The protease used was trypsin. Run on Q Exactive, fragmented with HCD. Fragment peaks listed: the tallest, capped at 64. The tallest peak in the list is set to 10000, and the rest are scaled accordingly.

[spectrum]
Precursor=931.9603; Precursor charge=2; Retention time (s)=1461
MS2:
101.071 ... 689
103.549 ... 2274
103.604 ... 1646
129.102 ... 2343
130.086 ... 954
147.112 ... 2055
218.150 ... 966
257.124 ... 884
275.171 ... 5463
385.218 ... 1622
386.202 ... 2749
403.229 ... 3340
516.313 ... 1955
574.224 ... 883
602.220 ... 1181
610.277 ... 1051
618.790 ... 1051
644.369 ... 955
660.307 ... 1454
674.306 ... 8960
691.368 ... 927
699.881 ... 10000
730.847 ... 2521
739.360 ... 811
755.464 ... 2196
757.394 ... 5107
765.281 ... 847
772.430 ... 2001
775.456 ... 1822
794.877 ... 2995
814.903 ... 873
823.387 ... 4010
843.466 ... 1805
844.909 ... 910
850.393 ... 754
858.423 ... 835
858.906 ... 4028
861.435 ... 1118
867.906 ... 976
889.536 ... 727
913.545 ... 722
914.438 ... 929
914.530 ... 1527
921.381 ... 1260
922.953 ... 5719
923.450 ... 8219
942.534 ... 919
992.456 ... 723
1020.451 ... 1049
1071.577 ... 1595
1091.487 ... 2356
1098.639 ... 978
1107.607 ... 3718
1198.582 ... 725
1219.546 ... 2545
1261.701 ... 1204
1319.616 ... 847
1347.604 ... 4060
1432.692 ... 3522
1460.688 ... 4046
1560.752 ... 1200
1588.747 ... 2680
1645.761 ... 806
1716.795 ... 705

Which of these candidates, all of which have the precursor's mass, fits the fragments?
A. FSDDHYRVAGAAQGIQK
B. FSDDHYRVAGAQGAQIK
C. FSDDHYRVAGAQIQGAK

Candidate C: FSDDHYRVAGAQIQGAK.

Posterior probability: 99%
Annotation:
  101.071 Imm-Q
  129.102 y1-H2O
  130.086 y1-NH3
  147.112 y1
  218.150 y2
  257.124 int. GAQ
  275.171 y3
  385.218 y4-H2O
  386.202 y4-NH3
  403.229 y4
  516.313 y5
  574.224 a5
  602.220 b5
  610.277 b11^2+
  644.369 y6
  674.306 b12^2+
  691.368 y13-NH3^2+
  699.881 y13^2+
  730.847 b13^2+
  757.394 y14^2+
  765.281 b6
  772.430 y8
  794.877 b14^2+
  814.903 y15^2+
  823.387 b15^2+
  843.466 y9
  850.393 b16-NH3^2+
  858.423 y16^2+
  858.906 b16^2+
  921.381 b7
  922.953 p-H2O^2+
  923.450 p-NH3^2+
  942.534 y10
  992.456 a8
  1020.451 b8
  1091.487 b9
  1098.639 y11
  1219.546 b11
  1261.701 y12
  1319.616 a12
  1347.604 b12
  1432.692 a13
  1460.688 b13
  1560.752 a14
  1588.747 b14
  1645.761 b15
  1716.795 b16